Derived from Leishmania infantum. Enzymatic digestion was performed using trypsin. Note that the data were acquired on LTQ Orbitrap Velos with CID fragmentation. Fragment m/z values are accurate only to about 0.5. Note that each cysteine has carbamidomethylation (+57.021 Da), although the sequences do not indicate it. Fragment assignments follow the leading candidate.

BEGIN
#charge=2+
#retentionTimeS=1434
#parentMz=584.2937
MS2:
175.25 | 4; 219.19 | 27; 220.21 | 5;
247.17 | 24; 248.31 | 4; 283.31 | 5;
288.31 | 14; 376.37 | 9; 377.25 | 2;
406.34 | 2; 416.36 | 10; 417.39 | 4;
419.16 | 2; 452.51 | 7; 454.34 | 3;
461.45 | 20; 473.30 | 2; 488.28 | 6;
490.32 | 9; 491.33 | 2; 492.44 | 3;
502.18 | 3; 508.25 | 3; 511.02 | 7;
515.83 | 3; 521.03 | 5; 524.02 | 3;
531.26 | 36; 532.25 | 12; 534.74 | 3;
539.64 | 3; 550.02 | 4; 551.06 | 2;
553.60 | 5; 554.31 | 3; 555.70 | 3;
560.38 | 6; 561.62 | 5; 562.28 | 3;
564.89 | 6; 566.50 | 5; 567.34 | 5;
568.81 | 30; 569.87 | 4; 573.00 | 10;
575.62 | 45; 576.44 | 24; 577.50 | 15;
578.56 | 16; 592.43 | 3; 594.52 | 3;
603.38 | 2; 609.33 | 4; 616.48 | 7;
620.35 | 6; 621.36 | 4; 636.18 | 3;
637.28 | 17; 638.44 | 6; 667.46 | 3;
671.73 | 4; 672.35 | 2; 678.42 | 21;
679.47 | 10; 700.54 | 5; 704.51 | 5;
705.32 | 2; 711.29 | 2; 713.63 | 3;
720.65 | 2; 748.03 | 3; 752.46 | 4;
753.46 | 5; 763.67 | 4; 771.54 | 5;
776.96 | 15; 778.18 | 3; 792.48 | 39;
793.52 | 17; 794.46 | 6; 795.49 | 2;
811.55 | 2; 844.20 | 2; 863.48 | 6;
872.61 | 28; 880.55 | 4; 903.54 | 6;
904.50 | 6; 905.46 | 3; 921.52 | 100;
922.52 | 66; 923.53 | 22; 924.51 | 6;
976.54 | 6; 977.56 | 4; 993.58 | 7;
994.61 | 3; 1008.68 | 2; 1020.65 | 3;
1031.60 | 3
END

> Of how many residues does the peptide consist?
Length: 9 residues.

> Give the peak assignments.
[(175.25, "y1 +R"), (288.31, "y2 +L"), (416.36, "y3 +Q"), (531.26, "y4 +D"), (678.42, "y5 +F"), (792.48, "y6 +N"), (921.52, "y7 +E"), (461.45, "y7²⁺"), (1020.65, "y8 +V"), (247.17, "b2 +FV"), (376.37, "b3 +E"), (490.32, "b4 +N"), (637.28, "b5 +F"), (752.46, "b6 +D"), (880.55, "b7 +Q"), (993.58, "b8 +L"), (903.54, "y7-H2O"), (473.30, "b4-NH3"), (620.35, "b5-NH3"), (863.48, "b7-NH3"), (976.54, "b8-NH3"), (219.19, "a2"), (575.62, "precursor-H2O²⁺"), (377.25, "b3 iso1"), (491.33, "b4 iso1"), (532.25, "y4 iso1"), (638.44, "b5 iso1"), (679.47, "y5 iso1"), (793.52, "y6 iso1"), (922.52, "y7 iso1"), (977.56, "b8-NH3 iso1"), (994.61, "b8 iso1")]

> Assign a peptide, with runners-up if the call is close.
{"FVENFDQLR": "99%"}